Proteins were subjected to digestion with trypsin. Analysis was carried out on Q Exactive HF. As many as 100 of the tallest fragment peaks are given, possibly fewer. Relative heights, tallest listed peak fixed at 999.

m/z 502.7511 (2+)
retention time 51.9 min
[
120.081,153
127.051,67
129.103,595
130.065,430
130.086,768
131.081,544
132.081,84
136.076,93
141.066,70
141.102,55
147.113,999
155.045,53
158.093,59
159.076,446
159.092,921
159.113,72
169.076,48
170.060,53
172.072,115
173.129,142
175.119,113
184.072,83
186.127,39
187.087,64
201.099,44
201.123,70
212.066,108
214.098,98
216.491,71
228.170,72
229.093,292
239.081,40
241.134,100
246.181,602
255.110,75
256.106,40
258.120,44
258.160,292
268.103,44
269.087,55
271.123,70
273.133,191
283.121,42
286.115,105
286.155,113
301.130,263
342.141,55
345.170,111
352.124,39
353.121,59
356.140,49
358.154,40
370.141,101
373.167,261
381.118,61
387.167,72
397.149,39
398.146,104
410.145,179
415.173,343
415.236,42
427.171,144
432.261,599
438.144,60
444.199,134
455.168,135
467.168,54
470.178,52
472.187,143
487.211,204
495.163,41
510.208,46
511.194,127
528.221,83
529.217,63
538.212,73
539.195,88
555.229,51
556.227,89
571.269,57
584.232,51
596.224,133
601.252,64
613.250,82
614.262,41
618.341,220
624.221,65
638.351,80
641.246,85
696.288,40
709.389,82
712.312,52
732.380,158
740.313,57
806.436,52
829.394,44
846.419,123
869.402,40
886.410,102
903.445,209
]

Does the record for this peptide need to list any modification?
None.

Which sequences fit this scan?
TGNNWWVK (confidence 0.99)

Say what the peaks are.
y1-H2O	129.103
y1-NH3	130.086
a2	131.081
b2-H2O	141.066
y1	147.113
b2	159.076
immonium W	159.092
internal GN	172.072
internal NN-CO	201.099
y2-H2O	228.170
internal NN	229.093
y2	246.181
b3-H2O	255.110
internal WV-CO	258.160
internal NW-CO	273.133
internal GNN	286.115
internal WV	286.155
internal NW	301.130
internal WW-CO	345.170
b4-NH3	370.141
internal WW	373.167
b4	387.167
internal NNW	415.173
y3-NH3	415.236
y3	432.261
internal NWW	487.211
b5-H2O	555.229
internal NNWW	601.252
y4	618.341
y5	732.380
y6-NH3	829.394
y6	846.419
y7-NH3	886.410
y7	903.445